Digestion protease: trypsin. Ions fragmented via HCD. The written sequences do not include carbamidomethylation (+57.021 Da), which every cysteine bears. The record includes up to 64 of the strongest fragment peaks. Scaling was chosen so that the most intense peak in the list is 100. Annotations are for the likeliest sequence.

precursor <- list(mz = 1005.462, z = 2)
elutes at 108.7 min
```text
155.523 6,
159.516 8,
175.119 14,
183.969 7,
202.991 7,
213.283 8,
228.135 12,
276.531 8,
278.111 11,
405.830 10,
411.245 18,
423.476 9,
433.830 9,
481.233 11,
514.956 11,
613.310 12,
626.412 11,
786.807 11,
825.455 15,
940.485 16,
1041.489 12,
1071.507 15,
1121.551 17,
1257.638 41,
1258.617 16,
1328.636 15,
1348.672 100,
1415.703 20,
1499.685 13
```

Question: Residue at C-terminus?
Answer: Arginine [R].

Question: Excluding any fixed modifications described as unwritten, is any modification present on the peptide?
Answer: Nope.

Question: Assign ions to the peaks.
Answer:
175.119 → y1
411.245 → y3
613.310 → y5
825.455 → y7
940.485 → y8
1071.507 → y9
1257.638 → y11
1328.636 → y12
1415.703 → y13

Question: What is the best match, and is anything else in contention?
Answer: SEYNTSASVMDVLSDHVR
Confidence: 0.99
Close rivals: -

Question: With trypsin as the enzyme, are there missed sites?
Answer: Missed cleavages: none.

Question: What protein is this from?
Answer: Transcription factor CBF/NF-Y/archaeal histone domain-containing protein (B9G79_04140, A0A1Z3N5Q0, Bdellovibrio bacteriovorus), residues 123 to 140.

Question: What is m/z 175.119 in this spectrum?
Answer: That peak, m/z 175.119, is y1: the last residue (R), charge 1+.